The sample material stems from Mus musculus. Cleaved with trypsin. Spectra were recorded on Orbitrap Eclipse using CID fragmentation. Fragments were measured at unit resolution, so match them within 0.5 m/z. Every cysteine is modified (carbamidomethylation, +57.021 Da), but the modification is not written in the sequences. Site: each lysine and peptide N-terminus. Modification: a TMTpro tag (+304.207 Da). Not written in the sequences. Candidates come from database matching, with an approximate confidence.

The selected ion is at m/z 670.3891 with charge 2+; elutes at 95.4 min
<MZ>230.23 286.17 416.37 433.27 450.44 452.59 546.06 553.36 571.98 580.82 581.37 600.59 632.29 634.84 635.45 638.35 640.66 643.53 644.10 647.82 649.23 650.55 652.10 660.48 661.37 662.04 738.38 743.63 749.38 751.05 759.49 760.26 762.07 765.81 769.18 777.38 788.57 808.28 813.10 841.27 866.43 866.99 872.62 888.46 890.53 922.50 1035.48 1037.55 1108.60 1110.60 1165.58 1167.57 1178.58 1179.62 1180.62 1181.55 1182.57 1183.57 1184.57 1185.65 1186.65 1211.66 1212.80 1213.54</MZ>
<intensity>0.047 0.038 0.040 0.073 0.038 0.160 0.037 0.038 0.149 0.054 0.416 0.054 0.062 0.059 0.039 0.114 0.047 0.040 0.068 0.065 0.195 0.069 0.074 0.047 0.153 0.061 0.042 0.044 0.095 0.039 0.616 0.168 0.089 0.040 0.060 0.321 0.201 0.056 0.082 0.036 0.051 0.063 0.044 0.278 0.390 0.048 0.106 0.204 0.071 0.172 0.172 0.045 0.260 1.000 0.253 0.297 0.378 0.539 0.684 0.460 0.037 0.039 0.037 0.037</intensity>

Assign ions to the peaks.
286.17 is y2-17; 433.27 is y3-17; 553.36 is a2; 581.37 is b2; 650.55 is a3; 660.48 is b3-18; 661.37 is precursor-18(2+); 749.38 is a4; 759.49 is y6; 777.38 is b4; 872.62 is b5-18; 888.46 is y7; 890.53 is b5; 1037.55 is b6; 1165.58 is b7

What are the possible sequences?
FEPVLFQR [99%]

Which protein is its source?
ATP-sensitive inward rectifier potassium channel 14 (Kcnj14, Q8JZN3), residues 329 to 336.